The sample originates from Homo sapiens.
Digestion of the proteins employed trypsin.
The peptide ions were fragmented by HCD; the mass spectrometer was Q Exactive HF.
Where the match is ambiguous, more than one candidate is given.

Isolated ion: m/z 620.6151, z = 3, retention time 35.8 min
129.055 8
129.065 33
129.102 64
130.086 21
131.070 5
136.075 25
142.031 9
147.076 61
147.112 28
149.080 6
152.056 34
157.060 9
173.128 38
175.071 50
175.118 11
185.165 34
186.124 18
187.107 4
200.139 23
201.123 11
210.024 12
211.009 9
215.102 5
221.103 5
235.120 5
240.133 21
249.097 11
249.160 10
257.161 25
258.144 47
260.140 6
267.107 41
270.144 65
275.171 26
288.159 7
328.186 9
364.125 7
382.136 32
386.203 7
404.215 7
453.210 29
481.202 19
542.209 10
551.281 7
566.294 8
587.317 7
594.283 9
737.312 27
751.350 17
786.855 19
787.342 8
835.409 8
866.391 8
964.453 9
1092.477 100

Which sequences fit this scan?
SSLVDEHPEDAEFEQK (0.99)

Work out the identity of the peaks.
y1-H2O 129.102; y1-NH3 130.086; a2 147.076; y1 147.112; b2-H2O 157.060; internal SL-CO 173.128; b2 175.071; internal VD-CO 187.107; internal SL 201.123; internal VD 215.102; internal HP 235.120; internal EH-H2O 249.097; y2-H2O 257.161; y2-NH3 258.144; internal EH 267.107; b3-H2O 270.144; y2 275.171; b3 288.159; internal LVD 328.186; internal DEH-H2O 364.125; internal DEH 382.136; y3-H2O 386.203; y3 404.215; internal VDEH 481.202; internal PEDAE 542.209; y4 551.281; y12^2+ 737.312; y6 751.350; y13^2+ 786.855; y7 866.391; y9 1092.477

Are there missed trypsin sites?
The peptide contains none.

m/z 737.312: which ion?
m/z 737.312 is identified as y12^2+, representing the last 12 residues (DEHPEDAEFEQK), charge 2+.